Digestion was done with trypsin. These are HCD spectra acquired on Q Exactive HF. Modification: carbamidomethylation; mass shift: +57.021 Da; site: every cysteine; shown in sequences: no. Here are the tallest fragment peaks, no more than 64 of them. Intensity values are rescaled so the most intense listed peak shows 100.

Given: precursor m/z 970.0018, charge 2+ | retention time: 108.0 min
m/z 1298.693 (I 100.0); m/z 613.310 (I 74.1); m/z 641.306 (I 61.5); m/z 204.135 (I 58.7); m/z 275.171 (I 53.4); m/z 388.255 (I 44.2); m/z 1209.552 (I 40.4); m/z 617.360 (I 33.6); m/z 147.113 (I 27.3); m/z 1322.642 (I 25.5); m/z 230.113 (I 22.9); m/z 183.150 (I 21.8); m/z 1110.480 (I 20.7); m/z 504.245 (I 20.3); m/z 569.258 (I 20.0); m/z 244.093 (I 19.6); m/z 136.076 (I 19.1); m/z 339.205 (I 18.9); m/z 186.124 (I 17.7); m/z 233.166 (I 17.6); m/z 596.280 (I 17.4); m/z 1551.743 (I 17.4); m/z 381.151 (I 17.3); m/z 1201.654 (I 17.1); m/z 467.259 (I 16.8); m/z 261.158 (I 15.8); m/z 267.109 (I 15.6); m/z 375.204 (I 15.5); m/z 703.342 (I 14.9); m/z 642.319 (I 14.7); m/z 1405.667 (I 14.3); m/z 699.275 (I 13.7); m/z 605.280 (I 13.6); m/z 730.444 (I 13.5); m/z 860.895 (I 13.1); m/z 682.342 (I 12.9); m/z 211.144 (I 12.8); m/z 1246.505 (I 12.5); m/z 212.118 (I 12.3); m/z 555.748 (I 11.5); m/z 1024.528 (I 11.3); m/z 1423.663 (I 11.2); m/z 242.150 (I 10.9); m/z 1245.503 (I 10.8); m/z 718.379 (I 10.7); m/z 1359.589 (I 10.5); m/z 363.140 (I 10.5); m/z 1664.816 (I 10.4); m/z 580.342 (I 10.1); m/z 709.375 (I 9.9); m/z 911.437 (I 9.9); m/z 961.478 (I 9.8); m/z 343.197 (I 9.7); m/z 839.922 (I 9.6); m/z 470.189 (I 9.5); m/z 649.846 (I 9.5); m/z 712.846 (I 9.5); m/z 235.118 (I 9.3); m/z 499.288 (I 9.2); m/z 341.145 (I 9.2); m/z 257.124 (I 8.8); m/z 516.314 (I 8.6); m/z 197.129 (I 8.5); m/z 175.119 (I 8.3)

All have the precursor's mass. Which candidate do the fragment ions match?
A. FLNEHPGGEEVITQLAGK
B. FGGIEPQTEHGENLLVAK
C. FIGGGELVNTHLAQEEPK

The answer is A, FLNEHPGGEEVITQLAGK. In terms of matched b and y ions, the counts are 23 for A, 4 for B and 4 for C.

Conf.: 0.99
Annotation:
ion	m/z
y1+	147.113
y2+	204.135
y3+	275.171
y4+	388.255
y5+	516.314
y6+	617.360
y7+	730.444
y12+	1201.654
y13+	1298.693
y13++	649.846
y14++	718.379
y16++	839.922
b2+	261.158
b3+	375.204
b4+	504.245
b5+	641.306
b10+	1110.480
b10++	555.748
b11+	1209.552
b11++	605.280
b12+	1322.642
b14+	1551.743
b15+	1664.816
y2-H2O+	186.124
y5-NH3+	499.288
y14-H2O++	709.375
b11-H2O++	596.280
b13-H2O+	1405.667
b13-H2O++	703.342
a2+	233.166
a5+	613.310
p-NH3++	961.478
internal TQ	230.113
internal HP	235.118
internal QL	242.150
internal NE	244.093
internal EH	267.109
internal PGGE	341.145
internal ITQ	343.197
internal NEH-H2O	363.140
internal NEH	381.151
internal PGGEE	470.189
internal PGGEEV	569.258